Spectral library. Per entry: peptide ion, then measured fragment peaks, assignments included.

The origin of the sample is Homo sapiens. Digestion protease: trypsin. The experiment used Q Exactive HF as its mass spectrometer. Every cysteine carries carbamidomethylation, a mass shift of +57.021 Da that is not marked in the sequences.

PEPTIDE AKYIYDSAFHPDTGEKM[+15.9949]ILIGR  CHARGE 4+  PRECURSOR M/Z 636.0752
129.102 <100>
136.076 <46> Y immonium
249.160 <38> int(YI-CO)
200.139 <23> b2+
110.072 <21> H immonium
120.081 <18> F immonium
458.308 <15> y4+
1001.496 <15>
571.384 <14> y5+
277.155 <13> int(YI)
1282.712 <12>
673.355 <7> y12++
363.202 <7> b3+
175.119 <7> y1+
1345.680 <7>
1281.695 <6>
1033.505 <5> y18++
952.463 <5>
276.038 <4>
894.452 <4> y16++
641.370 <4>
2337.813 <4>
530.238 <4>
535.322 <4> y10-CH4SO++
345.227 <4> y3+
567.316 <4> y10++
193.621 <4>
641.863 <4>
121.715 <4>
913.436 <4>
102.055 <4> E immonium
721.295 <4>
232.142 <4> y2+
460.203 <3>
144.173 <3>
169.132 <3>
390.850 <3>
121.945 <3>
130.087 <3>
227.568 <3>
P(correct): 0.99

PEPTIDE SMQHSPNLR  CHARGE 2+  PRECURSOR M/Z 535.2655
586.331 <100> y5+
723.389 <73> y6+
499.300 <69> y4+
110.072 <51> H immonium
129.102 <46>
191.085 <45> a2+
143.082 <41>
101.071 <38> Q immonium
570.334 <36>
417.221 <35> y7-H2O++
234.144 <32>
175.119 <32> y1+
353.194 <31> y6-H2O++
362.198 <29> y6++
851.446 <26> y7+
408.709 <22>
417.714 <20> y7-NH3++
147.113 <17>
884.413 <14>
158.092 <14> y1-NH3+
274.117 <14>
249.097 <13>
834.417 <13> y7-NH3+
244.165 <13>
219.080 <8> b2+
186.087 <8>
477.264 <8>
216.134 <7>
526.271 <7>
336.130 <7>
420.224 <7>
221.103 <7>
721.327 <7>
225.098 <6> int(HS)
302.114 <5>
484.194 <5> b4+
186.123 <5>
266.124 <5> int(QH)
456.203 <5> a4+
499.229 <5>
P(correct): 0.99

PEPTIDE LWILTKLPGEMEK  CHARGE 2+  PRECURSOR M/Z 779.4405
690.312 <100> y6+
300.170 <96> b2+
141.102 <44>
129.103 <43> y1-H2O+
272.175 <36> a2+
120.081 <34>
110.072 <33>
413.253 <20> b3+
136.076 <19>
803.392 <18> y7+
1032.526 <16> y9+
130.086 <14> y1-NH3+
147.112 <13> y1+
1146.600 <13>
485.309 <11>
1292.401 <11>
325.774 <10>
544.209 <10>
185.164 <9>
529.136 <9>
146.650 <8>
P(correct): 0.99

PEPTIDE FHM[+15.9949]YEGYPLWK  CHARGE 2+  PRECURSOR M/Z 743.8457
285.134 <100> b2+
159.092 <59> W immonium
543.330 <58> y4+
333.192 <48> y2+
110.072 <39> H immonium
268.109 <26>
166.062 <23>
147.113 <23> y1+
257.140 <22> a2+
368.173 <21> b3-CH4SO+
944.354 <16> b7+
1139.549 <16> y9-CH4SO+ isotope
1138.550 <16> y9-CH4SO+
432.170 <16> b3+
129.102 <15> y1-H2O+
638.813 <14>
136.076 <13> Y immonium
212.119 <13>
130.087 <12> y1-NH3+
1055.520 <12> y8+
316.167 <12> y2-NH3+
1202.557 <11> y9+
880.356 <10>
397.222 <6> int(PLW)
298.155 <6>
799.396 <5>
763.418 <5> y6+
221.103 <5>
211.145 <5> int(PL)
159.078 <5>
892.440 <4>
288.171 <4>
285.101 <4> int(HM[+15.9949])
881.370 <4>
446.275 <4> y3+
315.183 <4> y2-H2O+
285.162 <4>
183.150 <4> int(PL-CO)
670.811 <4>
120.081 <4> F immonium
P(correct): 0.99